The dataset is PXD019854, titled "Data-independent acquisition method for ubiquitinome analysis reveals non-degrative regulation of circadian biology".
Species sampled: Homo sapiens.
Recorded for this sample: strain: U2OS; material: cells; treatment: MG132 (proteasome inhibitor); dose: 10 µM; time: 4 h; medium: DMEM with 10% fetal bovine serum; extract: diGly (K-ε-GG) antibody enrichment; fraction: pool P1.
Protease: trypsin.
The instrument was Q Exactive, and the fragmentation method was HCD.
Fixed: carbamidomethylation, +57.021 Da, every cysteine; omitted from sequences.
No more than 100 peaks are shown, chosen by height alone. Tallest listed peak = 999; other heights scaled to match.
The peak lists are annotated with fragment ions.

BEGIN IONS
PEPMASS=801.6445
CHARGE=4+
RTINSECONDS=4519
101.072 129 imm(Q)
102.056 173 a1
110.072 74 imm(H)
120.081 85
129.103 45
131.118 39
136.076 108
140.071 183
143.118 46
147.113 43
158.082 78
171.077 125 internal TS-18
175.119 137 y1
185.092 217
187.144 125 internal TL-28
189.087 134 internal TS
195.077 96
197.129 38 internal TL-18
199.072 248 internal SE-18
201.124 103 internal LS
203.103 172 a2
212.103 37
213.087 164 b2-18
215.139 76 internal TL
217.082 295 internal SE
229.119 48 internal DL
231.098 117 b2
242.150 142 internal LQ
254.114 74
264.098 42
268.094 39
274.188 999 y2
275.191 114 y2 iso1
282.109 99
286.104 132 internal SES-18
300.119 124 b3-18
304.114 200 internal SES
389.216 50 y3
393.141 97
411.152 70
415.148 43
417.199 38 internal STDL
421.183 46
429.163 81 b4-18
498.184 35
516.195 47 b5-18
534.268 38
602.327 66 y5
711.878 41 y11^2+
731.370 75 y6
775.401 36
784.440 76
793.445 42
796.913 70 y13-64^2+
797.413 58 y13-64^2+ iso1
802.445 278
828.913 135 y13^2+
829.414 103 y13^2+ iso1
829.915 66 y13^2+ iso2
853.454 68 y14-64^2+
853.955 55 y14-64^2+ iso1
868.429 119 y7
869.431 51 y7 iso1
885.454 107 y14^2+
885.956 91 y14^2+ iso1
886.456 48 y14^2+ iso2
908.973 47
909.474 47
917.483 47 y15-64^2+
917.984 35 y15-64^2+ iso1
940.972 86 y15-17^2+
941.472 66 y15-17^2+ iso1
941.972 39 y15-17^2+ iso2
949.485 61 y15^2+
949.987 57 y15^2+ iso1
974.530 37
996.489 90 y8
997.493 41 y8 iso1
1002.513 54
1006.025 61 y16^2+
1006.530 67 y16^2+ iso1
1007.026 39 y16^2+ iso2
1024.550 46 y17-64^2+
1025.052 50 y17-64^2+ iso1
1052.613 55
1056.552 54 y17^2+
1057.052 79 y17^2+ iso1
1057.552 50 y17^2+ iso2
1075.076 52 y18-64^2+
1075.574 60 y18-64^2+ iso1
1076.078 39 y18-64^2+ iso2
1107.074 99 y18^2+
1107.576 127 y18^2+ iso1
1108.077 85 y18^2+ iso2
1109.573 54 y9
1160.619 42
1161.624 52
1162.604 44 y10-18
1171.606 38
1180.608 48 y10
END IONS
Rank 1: ETSESTDLQTTLQLSM[Oxidation]K[GG]AIQHENVDVR
Assignment confidence: confident, 99%
Chemical formula: C131H219N39O52S; Mass error: +2.4 ppm; Intensity explained: 74%; Bonds covered: 17 of 26; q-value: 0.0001; Organism: Homo sapiens; Measured neutral mass: 3202.549 Da; Residues the ladder does not order: E1-T2, S3-Q9, S15-M16, N23-V24